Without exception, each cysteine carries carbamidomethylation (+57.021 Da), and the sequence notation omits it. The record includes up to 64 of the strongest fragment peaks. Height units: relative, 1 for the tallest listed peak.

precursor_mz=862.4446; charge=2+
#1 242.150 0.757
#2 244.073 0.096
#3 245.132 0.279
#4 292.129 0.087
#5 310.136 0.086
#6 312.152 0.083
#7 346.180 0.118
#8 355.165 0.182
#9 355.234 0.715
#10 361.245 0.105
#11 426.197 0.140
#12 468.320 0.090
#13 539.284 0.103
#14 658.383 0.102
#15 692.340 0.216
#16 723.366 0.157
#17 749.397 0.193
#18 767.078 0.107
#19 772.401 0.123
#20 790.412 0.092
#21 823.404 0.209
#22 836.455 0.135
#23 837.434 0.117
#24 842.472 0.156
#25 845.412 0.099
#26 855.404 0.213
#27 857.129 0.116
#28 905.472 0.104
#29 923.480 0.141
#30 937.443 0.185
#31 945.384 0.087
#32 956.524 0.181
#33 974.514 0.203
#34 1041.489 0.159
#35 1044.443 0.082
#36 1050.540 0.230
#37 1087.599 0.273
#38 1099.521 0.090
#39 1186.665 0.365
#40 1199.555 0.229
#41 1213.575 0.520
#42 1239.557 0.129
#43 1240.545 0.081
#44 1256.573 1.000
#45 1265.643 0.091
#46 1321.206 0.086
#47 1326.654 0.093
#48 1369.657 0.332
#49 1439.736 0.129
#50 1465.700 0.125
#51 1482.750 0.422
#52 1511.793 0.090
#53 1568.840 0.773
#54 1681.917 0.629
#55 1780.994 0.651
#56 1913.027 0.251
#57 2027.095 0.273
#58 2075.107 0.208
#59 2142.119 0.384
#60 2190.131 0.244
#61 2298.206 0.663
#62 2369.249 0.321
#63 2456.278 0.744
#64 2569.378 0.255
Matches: {"IQLIGGTWYGGEMK(carb)K": "more likely than not", "IQLIGGTWYGGEMKK(carb)": "less likely"}
Fragment matches (first sequence): y11 1256.573 | b2 242.150 | b3 355.234 | y13 1482.750 | y12 1369.657 | y10 1199.555 | y6 692.340 | y7 855.404 | y8 1041.489 | y11-NH3 1239.557 | b4 468.320

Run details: Origin (species): Enterobacter cloacae. Proteins were digested with trypsin. The experiment used Q Exactive Plus as its mass spectrometer. Charge deconvolution was applied to those fragments whose charge was readable.